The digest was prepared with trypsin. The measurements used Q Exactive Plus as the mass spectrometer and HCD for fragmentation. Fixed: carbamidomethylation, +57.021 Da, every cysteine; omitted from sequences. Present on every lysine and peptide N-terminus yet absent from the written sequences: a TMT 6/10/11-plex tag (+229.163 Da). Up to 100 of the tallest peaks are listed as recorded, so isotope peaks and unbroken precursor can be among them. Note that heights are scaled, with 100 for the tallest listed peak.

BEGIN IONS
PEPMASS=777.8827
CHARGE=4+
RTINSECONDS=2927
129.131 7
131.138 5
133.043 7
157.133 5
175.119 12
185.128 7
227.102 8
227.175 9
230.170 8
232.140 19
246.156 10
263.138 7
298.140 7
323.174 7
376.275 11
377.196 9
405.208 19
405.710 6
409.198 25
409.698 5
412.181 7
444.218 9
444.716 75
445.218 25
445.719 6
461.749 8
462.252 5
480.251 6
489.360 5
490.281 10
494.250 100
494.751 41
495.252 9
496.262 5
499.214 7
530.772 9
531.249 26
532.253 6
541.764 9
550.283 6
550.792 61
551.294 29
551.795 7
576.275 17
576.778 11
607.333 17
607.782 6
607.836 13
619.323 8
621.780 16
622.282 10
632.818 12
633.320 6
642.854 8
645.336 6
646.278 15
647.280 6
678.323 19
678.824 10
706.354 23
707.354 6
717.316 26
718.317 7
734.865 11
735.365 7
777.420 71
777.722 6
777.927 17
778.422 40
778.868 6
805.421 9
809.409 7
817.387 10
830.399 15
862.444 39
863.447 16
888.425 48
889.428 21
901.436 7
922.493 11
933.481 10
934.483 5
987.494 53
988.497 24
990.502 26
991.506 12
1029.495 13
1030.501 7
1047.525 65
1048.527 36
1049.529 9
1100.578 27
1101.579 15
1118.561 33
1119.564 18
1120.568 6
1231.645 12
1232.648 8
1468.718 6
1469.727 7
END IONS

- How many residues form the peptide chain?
  29 amino acid residues.

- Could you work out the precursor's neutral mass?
  3107.502 Da; that is (m/z − 1.00728) times 4.

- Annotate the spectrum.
  175.12: y1
232.14: y2
444.22: y4
531.25: y5
646.28: y6
717.32: y7
830.40: y8
901.44: y9
1029.50: y11
809.41: b7
405.21: b7++
922.49: b8
461.75: b8++
541.76: b9++
621.78: b10++
678.32: b11++
1468.72: b12
734.87: b12++
298.14: int PEA
412.18: int PEAN
499.21: int PEANS
133.04: imm. C(cam)
230.17: tag ion
129.13: reporter
131.14: reporter
405.71: b7++ M+1
462.25: b8++ M+1
532.25: y5 M+1
622.28: b10++ M+1
647.28: y6 M+1
678.82: b11++ M+1
718.32: y7 M+1
735.37: b12++ M+1
1030.50: y11 M+1
1469.73: b12 M+1

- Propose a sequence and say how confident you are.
  HAGADAGLCCLLPEANSLGAALADSPDGR
Conf.: 0.99
Looks chimeric with: ESAQGDAVLLAGGAGVSELMAR [z=3] - y2 246.16, y3 377.20, y4 490.28, y5 619.32, b4 645.34, y6 706.35, y7 805.42, b6 817.39, y8 862.44, b7 888.43, y9 933.48, b8 987.49, y10 990.50, y11 1047.53, b9 1100.58, y12 1118.56, y13 1231.65